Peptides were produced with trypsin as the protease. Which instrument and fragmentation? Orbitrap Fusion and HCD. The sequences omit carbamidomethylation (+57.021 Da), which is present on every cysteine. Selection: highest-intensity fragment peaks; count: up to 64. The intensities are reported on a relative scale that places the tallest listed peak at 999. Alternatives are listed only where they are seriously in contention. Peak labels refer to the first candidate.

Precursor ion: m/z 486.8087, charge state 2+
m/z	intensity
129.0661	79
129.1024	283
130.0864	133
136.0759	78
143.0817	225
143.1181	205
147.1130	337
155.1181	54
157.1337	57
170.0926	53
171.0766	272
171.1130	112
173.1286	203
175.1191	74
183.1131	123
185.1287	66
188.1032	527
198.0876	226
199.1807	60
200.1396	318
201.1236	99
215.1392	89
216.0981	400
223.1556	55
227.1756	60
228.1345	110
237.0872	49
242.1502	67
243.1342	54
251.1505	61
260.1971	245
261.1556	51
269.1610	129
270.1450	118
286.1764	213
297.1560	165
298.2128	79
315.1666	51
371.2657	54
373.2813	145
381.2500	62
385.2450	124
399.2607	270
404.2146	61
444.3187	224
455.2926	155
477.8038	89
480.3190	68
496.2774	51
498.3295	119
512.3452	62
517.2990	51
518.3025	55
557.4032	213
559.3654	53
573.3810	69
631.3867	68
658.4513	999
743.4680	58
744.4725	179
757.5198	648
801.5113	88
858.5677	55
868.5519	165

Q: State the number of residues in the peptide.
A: Residue count: 9.

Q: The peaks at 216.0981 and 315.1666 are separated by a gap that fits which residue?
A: For a gap of 99.0685, the match is valine (V), with residue mass 99.0684.

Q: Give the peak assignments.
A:
m/z 129.1024: y(1)-H2O
m/z 130.0864: y(1)-NH3
m/z 147.1130: y(1)
m/z 157.1337: int(LA-CO)
m/z 173.1286: int(TV-CO)
m/z 183.1131: int(TV-H2O)
m/z 185.1287: int(LA)
m/z 188.1032: a(2)
m/z 198.0876: b(2)-H2O
m/z 199.1807: int(LI-CO)
m/z 201.1236: int(TV)
m/z 215.1392: int(TL)
m/z 216.0981: b(2)
m/z 227.1756: int(LI)
m/z 260.1971: y(2)
m/z 286.1764: int(TLA)
m/z 297.1560: b(3)-H2O
m/z 298.2128: int(LAL)
m/z 315.1666: b(3)
m/z 373.2813: y(3)
m/z 385.2450: int(VTLA)
m/z 399.2607: int(TLAL)
m/z 444.3187: y(4)
m/z 477.8038: p-H2O++
m/z 557.4032: y(5)
m/z 658.4513: y(6)
m/z 757.5198: y(7)
m/z 858.5677: y(8)

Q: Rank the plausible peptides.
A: NTVTLALIK 99%

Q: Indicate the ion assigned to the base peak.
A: Ion y(6) is the peak at m/z 658.4513: the last 6 residues (TLALIK), charge 1+.

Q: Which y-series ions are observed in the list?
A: y1, y2, y3, y4, y5, y6, y7 and y8.

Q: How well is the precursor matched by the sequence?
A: With a calculated m/z of 486.8080, the error comes to +1.4 ppm.